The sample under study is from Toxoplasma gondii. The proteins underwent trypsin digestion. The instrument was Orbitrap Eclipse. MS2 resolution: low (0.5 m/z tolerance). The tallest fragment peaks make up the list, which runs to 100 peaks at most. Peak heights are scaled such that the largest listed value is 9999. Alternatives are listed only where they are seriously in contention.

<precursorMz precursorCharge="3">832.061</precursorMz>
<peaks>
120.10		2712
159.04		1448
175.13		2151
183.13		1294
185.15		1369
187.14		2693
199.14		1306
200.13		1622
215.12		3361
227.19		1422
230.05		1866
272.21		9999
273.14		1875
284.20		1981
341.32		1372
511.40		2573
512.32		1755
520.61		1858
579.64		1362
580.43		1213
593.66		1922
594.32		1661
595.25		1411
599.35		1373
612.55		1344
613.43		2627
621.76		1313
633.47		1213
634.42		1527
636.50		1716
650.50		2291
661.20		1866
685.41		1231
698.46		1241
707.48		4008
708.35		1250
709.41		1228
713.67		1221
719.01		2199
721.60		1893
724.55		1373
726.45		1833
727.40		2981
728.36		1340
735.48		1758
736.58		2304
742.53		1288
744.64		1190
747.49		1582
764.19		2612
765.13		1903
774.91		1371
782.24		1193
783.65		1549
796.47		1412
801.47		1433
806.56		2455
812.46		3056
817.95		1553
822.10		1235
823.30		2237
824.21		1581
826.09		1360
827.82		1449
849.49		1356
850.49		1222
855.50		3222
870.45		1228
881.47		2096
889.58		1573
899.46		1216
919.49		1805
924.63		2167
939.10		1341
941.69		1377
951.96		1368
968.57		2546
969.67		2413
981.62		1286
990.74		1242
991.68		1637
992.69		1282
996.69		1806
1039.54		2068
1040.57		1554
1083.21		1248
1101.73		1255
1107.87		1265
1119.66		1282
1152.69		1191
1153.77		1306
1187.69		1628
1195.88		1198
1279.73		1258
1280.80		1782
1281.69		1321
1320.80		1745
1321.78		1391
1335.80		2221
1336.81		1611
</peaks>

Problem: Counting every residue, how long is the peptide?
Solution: It contains 21 residues.

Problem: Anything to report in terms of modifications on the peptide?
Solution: The answer is no.

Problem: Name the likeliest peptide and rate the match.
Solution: {"HHNEDTFTGFLNIIQNPEDPR": "firm, 99%"}

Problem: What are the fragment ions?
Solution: 120.10 F immonium, 175.13 y1, 272.21 y2, 613.43 y5, 650.50 b11++, 707.48 b12++, 727.40 y6, 728.36 y6 M+1, 764.19 b13++, 855.50 y7, 881.47 b7, 941.69 b16++, 968.57 y8, 1039.54 b9, 1040.57 b9 M+1

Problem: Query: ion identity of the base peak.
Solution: The ion observed at m/z 272.21 is y2. It represents the last 2 residues (PR), charge 1+.

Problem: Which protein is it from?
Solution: RAP domain-containing protein (TGME49_214750, S8G4E7), residues 1053 to 1073.

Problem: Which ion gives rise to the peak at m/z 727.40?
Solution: m/z 727.40, ion y6, the last 6 residues (NPEDPR), charge 1+.

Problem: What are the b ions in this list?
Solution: b7, b9, b11, b12, b13 and b16.